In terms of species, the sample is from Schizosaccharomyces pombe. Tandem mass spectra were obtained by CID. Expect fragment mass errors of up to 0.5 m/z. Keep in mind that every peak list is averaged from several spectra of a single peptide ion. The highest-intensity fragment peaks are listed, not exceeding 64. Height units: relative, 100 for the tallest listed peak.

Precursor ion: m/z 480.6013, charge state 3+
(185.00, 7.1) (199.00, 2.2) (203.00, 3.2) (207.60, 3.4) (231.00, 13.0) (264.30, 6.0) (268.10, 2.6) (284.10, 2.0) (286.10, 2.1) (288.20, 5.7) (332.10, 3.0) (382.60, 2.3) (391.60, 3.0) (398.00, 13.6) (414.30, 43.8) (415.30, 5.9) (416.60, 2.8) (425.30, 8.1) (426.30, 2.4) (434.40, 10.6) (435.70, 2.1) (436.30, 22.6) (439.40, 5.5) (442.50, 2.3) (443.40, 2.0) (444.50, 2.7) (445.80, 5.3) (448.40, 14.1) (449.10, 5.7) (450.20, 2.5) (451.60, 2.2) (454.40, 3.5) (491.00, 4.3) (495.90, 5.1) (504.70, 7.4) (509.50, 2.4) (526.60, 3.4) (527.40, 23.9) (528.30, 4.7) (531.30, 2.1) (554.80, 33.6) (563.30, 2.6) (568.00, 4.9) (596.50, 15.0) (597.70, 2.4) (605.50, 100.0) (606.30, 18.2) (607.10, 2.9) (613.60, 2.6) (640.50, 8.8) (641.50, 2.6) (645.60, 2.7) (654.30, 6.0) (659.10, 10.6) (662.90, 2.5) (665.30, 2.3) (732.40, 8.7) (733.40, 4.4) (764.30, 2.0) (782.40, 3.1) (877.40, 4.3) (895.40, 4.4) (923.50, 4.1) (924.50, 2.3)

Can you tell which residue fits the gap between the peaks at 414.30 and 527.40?
The peaks are 113.10 apart, matching leucine or isoleucine (L/I) with residue mass 113.08.

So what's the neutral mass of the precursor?
Taking the proton mass 1.00728 off the m/z and then multiplying by 3 gives 1438.782 Da.

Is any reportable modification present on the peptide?
No, there is none to report.

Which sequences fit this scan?
DDTGKPWILPAVK
Estimated confidence: very high, 99%

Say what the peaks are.
b(2) = 231.00 | b(3) = 332.10 | y(4) = 414.30 | y(4)+i = 415.30 | b(8)-H2O(2+) = 448.40 | y(5) = 527.40 | y(5)+i = 528.30 | y(10)(2+) = 554.80 | y(11)-H2O(2+) = 596.50 | y(11)(2+) = 605.50 | y(6) = 640.50 | y(6)+i = 641.50 | y(12)(2+) = 662.90 | y(8) = 923.50 | y(8)+i = 924.50

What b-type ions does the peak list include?
b2 and b3.

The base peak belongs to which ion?
m/z 605.50 is identified as y(11)(2+), representing the last 11 residues (TGKPWILPAVK), charge 2+.